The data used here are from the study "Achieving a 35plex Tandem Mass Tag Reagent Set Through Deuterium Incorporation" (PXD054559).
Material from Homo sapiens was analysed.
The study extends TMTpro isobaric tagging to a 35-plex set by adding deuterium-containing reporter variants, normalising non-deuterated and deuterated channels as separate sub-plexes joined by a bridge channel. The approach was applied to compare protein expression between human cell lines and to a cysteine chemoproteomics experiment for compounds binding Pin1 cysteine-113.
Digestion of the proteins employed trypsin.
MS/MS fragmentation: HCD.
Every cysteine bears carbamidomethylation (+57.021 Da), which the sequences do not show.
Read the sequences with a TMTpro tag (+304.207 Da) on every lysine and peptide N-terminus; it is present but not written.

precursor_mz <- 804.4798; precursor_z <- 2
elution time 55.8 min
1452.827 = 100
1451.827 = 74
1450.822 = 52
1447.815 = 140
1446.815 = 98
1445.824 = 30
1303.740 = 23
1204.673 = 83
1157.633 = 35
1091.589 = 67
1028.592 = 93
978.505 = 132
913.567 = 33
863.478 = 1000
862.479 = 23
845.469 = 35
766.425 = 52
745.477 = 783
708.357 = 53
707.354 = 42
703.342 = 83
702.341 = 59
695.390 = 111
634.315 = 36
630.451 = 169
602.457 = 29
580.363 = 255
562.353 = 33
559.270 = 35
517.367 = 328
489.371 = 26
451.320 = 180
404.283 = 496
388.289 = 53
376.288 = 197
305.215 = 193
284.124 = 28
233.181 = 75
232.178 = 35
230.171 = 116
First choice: VLLDPADEK
Estimated confidence: 0.99
Other contenders: -
Modifications: only the fixed ones
Molecular formula: C60[13C]14H124N12[15N]4O22
Calculated mass: 1606.9427 Da
Error: +1.4 ppm
Share of listed intensity explained: 79%
From protein: RNA polymerase II-associated factor 1 homolog (PAF1, Q8N7H5)
Peptide ends: one end was not made by the enzyme
Order not shown by the fragments: none
Peak identities:
y1: 451.320
y2: 580.363
y3: 695.390
y4: 766.425
y5: 863.478
y6: 978.505
y7: 1091.589
y8: 1204.673
b1: 404.283
b2: 517.367
b3: 630.451
b4: 745.477
b6: 913.567
b7: 1028.592
b8: 1157.633
y2-H2O: 562.353
y5-H2O: 845.469
a1: 376.288
a2: 489.371
a3: 602.457
int(DPA): 284.124
cleaved tag: 305.215